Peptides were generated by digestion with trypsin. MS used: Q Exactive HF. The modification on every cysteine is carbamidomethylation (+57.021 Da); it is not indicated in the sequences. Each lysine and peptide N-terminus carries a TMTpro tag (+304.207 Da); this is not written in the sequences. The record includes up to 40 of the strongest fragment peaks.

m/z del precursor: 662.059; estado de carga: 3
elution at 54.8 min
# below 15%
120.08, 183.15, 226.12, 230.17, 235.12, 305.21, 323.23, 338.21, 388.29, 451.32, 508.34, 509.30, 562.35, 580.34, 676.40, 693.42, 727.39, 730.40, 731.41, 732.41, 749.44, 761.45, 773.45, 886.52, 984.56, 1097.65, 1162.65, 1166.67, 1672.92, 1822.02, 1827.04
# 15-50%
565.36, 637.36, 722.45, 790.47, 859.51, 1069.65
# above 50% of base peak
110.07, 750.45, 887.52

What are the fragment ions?
immonium H 110.07
immonium F 120.08
int(PQ) 226.12
int(HP) 235.12
whole tag 305.21
y1 451.32
y2 508.34
b2 509.30
y3 565.36
b3 580.34
b4 637.36
y4-NH3 676.40
y4 693.42
a5 722.45
b12-NH3^2 730.40
b5 750.45
y5-NH3 773.45
y5 790.47
y6 887.52
b7 984.56
a8 1069.65
b8 1097.65

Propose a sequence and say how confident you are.
GFAGLHPIPPQGGK - near certain

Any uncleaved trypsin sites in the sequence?
There are none.